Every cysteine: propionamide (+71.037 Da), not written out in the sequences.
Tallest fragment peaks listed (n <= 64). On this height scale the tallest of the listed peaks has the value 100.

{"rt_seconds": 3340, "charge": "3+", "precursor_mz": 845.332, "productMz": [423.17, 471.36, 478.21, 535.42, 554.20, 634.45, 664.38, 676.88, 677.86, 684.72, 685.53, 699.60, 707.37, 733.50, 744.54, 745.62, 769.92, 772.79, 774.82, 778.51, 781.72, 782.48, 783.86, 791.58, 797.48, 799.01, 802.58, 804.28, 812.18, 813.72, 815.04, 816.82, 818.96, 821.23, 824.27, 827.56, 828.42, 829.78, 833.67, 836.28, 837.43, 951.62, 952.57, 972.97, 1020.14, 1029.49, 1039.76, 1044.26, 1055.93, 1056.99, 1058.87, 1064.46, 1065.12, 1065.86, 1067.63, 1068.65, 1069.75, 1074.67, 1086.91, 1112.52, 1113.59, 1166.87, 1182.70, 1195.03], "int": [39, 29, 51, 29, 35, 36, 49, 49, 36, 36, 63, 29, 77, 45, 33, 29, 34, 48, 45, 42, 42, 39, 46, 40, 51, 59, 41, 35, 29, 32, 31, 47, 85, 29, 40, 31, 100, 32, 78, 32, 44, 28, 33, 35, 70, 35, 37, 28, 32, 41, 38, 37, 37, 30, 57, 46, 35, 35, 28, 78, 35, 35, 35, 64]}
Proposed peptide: NADM[+15.9949]SEDM[+15.9949]QQDAVDCATQAMEK
ID confidence: high
Modified residues: oxidation on M4 and oxidation on M8 | Explained intensity: 18% | Bonds covered: 10 of 21 | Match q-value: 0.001 | From protein: Dynein light chain 2, cytoplasmic (DYNLL2, Q96FJ2) | Organism: Homo sapiens | Order taken from the database: N1-M4, D7-Q10, D11-V13, T17-Q18, M20-K22
Assignments: 707.37 y6 | 1067.63 y9 | 478.21 y4 | 664.38 b6 | 676.88 y12 2+ | 1068.65 y9 M+1 | 778.51 y7 | 1064.46 b19 2+ | 952.57 y8 | 535.42 b5 | 1044.26 y18 2+

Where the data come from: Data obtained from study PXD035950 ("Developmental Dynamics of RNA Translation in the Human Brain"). The analysed material came from Homo sapiens. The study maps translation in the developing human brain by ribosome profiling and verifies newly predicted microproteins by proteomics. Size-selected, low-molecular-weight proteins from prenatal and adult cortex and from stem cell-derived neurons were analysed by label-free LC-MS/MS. The enzyme used for digestion was trypsin. The mass spectrometer used was LTQ Orbitrap Velos, with CID as the fragmentation method. Low-resolution MS/MS; allow 0.5 m/z on fragment masses.